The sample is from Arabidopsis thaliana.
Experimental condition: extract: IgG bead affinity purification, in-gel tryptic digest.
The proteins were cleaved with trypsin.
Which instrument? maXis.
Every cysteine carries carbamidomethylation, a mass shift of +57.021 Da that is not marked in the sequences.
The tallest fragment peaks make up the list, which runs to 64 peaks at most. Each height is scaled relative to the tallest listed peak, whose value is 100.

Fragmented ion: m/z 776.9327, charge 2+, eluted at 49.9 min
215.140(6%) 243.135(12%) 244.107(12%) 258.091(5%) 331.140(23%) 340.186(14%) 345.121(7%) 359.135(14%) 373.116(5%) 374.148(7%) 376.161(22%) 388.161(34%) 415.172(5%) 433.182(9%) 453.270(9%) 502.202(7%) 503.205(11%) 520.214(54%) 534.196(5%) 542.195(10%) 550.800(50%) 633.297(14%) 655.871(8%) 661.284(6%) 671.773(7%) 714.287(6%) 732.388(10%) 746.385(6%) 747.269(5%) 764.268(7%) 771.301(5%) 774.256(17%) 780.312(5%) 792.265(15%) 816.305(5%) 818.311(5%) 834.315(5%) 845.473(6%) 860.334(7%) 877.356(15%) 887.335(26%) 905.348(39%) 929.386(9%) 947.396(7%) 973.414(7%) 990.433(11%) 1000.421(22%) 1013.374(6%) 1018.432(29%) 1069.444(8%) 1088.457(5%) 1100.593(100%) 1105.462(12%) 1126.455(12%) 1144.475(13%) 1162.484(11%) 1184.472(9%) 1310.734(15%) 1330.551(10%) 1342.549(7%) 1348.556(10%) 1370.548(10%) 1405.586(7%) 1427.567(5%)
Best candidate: IEPIPSALSDIIER
How sure: fairly high, 90%
PTMs: none | Elemental formula: C69H117N17O23 | Calculated monoisotopic mass: 1551.8508 Da | Bond coverage: 5 of 13 | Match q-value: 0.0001
Labelled peaks:
732.388  y6
845.473  y7
1100.593  y10
550.800  y10²⁺
1310.734  y12
655.871  y12²⁺
243.135  b2
340.186  b3
453.270  b4
215.140  a2